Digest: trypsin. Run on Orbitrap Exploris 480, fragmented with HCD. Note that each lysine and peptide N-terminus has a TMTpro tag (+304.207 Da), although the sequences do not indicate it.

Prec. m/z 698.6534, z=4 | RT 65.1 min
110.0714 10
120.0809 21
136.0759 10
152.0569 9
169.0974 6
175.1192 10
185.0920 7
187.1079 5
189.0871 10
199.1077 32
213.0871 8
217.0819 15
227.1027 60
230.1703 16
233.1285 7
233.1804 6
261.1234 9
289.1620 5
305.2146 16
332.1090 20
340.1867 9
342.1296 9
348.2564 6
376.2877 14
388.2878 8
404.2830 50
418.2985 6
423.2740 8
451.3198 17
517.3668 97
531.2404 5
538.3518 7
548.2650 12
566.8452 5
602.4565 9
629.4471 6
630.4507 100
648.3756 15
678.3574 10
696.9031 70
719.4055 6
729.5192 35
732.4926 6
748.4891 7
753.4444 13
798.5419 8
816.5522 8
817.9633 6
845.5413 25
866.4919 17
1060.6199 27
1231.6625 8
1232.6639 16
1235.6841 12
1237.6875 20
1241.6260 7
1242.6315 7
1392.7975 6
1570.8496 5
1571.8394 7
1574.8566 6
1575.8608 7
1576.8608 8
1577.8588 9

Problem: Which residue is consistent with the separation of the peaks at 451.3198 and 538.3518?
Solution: Difference 87.0320, in line with serine (S) (residue mass 87.0320).

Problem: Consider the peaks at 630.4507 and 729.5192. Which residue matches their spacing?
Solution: gap=99.0685; residue=valine (V); residue mass=99.0684

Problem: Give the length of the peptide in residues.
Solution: It contains 19 residues.

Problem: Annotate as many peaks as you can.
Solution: y1 = 451.3198, y2 = 538.3518, y4 = 748.4891, y5 = 845.5413, y5²⁺ = 423.2740, y7²⁺ = 566.8452, y8²⁺ = 648.3756, y9 = 1392.7975, y9²⁺ = 696.9031, y10²⁺ = 753.4444, y11²⁺ = 817.9633, y12²⁺ = 866.4919, b1 = 404.2830, b2 = 517.3668, b3 = 630.4507, b4 = 729.5192, b5 = 816.5522, b7 = 1060.6199, b5-H2O = 798.5419, a1 = 376.2877, a3 = 602.4565, VS-H2O internal = 169.0974, DP-CO internal = 185.0920, VS internal = 187.1079, SE-CO internal = 189.0871, PE-CO internal = 199.1077, DP internal = 213.0871, SE internal = 217.0819, PE internal = 227.1027, PY-CO internal = 233.1285, PY internal = 261.1234, SED internal = 332.1090, PEL internal = 340.1867, EDP internal = 342.1296, PYMR internal = 548.2650, immonium Y = 136.0759, tag ion = 305.2146

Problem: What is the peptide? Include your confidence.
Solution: VLIVSEDPELPYMRPPLSK (secure)